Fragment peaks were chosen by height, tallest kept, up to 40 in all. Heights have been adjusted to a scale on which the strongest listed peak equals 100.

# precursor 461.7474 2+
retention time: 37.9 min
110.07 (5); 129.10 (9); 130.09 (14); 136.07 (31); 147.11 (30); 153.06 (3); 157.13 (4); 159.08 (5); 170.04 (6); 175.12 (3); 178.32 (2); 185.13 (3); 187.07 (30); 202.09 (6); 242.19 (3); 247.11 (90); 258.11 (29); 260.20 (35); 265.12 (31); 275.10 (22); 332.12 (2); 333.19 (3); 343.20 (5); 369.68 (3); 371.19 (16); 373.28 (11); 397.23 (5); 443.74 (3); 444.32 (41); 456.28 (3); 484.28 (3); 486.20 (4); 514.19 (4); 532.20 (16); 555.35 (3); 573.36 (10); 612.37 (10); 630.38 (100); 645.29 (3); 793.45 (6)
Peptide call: EYGEAIIK, 99%
Molecular formula: C42H67N9O14
Monoisotopic mass: 921.4807 Da
Residues the ladder does not order: none
Marked peaks: 147.11: y1+; 260.20: y2+; 373.28: y3+; 444.32: y4+; 573.36: y5+; 630.38: y6+; 793.45: y7+; 397.23: y7++; 129.10: y1-H2O+; 130.09: y1-NH3+; 242.19: y2-H2O+; 555.35: y5-H2O+; 612.37: y6-H2O+; 275.10: b2-H2O+; 332.12: b3-H2O+; 532.20: b5-H2O+; 645.29: b6-H2O+; 265.12: a2+; 157.13: int AI-CO; 159.08: int GE-CO; 185.13: int AI; 187.07: int GE; 258.11: int GEA; 371.19: int GEAI; 136.07: immonium Y

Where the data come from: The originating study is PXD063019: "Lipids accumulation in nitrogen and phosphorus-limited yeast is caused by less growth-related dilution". Species in the dataset: Yarrowia lipolytica and Rhodotorula toruloides. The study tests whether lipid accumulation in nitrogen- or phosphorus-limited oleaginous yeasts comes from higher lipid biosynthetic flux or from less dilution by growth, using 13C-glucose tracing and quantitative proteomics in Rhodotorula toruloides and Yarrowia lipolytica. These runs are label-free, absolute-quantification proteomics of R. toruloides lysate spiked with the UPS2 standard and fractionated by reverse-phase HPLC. Recorded for this sample: strain: IFO0880; material: cells; method: label-free data-dependent acquisition, Orbitrap Fusion Lumos. The digest was prepared with trypsin. Tandem mass spectra were obtained by HCD.